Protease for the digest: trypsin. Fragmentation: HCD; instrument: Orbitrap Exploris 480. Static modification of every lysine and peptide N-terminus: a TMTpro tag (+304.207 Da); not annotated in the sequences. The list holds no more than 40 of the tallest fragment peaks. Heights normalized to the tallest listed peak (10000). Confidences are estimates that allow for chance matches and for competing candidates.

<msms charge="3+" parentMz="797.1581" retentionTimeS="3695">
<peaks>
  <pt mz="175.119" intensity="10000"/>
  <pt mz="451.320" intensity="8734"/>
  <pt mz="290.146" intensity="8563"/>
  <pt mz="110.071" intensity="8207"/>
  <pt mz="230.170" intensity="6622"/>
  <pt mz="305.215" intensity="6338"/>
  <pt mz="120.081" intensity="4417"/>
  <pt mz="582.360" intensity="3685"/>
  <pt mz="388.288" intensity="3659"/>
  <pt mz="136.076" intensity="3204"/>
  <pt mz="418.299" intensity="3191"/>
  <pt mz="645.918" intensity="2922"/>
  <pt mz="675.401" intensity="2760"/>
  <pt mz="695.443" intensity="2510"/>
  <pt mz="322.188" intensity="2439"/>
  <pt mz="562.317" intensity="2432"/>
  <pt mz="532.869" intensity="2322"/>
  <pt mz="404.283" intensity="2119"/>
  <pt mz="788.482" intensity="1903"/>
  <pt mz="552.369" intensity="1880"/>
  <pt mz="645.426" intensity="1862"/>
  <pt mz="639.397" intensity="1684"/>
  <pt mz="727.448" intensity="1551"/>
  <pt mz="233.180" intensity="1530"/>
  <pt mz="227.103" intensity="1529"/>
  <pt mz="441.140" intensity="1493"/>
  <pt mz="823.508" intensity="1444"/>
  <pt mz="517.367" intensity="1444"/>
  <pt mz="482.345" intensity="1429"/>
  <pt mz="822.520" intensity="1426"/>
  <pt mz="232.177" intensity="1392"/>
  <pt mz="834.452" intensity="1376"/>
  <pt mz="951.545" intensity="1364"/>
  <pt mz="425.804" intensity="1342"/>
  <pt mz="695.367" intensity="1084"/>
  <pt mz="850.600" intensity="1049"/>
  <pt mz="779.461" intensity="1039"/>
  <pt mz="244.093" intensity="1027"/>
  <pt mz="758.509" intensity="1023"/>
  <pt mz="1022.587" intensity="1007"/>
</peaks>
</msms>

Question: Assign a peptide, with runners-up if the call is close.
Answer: LKLTPEYLQLMK
Estimated probability: 99%
Could also be: none in contention

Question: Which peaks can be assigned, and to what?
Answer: 136.076 = Y immonium; 305.215 = whole tag; 418.299 = b1+; 425.804 = b2++; 451.320 = y1+; 482.345 = b3++; 532.869 = b4++; 582.360 = y2+; 645.918 = b6++; 695.443 = y3+; 727.448 = b7++; 823.508 = y4+; 850.600 = b2+

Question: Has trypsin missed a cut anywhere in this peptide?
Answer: Missed cleavages: 1; C-terminal to K2.

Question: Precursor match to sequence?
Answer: We calculate m/z 797.1618, so the error is -4.7 ppm.

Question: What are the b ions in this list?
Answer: b1, b2, b3, b4, b6 and b7.